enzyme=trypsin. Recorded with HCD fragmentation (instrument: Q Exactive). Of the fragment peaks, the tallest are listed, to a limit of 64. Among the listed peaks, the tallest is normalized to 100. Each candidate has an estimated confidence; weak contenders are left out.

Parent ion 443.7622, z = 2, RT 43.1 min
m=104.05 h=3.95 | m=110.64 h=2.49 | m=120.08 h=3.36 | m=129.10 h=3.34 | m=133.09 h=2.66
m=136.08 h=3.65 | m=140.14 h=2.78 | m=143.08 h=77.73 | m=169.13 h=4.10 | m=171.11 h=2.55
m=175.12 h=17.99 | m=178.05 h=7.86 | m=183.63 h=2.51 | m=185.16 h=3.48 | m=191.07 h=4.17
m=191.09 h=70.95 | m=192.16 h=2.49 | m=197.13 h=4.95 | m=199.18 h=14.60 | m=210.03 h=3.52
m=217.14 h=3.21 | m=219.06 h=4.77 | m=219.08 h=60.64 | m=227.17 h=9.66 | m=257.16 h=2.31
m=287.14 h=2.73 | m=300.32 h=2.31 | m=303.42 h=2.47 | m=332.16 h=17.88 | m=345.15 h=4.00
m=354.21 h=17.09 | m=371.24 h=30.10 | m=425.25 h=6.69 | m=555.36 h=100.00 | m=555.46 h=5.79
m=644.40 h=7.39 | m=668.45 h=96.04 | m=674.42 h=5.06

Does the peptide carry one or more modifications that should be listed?
None to report.

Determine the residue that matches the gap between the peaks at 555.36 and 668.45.
The residue mass of leucine or isoleucine (L/I) is 113.08, which matches the gap of 113.09.

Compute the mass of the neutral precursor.
Neutral mass: 885.510 Da; formula: (m/z − 1.00728) × 2.

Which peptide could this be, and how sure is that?
SMLLAPVR - 95%

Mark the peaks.
555.36 [y5], 668.45 [y6], 191.09 [a2], 219.08 [b2], 371.24 [y3], 175.12 [y1], 332.16 [b3], 354.21 [y3-NH3], 199.18 [LL-CO internal], 227.17 [LL internal], 425.25 [y4-NH3], 197.13 [PV internal], 169.13 [PV-CO internal], 104.05 [M immonium], 257.16 [y2-NH3]

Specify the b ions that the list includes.
b2 and b3.

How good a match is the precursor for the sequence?
The theoretical value, m/z 443.7626, yields a relative error of -0.9 ppm.

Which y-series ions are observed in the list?
y1, y3, y5 and y6.